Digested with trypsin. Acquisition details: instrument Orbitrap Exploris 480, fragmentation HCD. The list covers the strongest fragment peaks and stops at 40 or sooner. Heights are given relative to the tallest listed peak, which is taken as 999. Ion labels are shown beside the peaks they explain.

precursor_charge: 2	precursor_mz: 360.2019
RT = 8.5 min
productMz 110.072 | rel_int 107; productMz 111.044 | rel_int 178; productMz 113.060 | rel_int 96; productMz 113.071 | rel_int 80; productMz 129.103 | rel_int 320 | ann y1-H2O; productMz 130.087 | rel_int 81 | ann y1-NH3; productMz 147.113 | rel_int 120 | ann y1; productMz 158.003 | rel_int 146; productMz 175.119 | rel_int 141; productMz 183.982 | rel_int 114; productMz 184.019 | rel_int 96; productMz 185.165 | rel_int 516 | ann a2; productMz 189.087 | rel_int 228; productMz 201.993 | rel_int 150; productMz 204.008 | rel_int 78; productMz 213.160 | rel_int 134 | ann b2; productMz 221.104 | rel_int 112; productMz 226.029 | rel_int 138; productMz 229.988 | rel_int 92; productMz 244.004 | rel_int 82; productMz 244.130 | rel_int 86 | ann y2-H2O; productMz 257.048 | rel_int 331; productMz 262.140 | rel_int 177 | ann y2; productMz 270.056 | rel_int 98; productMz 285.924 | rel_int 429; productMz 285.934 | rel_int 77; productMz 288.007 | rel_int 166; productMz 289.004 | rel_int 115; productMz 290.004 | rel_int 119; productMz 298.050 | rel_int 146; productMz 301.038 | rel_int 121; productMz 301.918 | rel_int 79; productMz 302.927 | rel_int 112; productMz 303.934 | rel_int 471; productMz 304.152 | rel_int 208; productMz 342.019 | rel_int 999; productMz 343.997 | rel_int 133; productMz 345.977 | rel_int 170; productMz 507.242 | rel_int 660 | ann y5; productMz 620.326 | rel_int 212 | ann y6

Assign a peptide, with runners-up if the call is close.
VLSSADK
Reliability: good, 95%

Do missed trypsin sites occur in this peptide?
Zero missed sites.

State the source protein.
Hemoglobin subunit alpha (HBA, P18975, Panthera leo), residues 2 to 8 (not unique: other genes encoding it, 3).

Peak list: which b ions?
b2.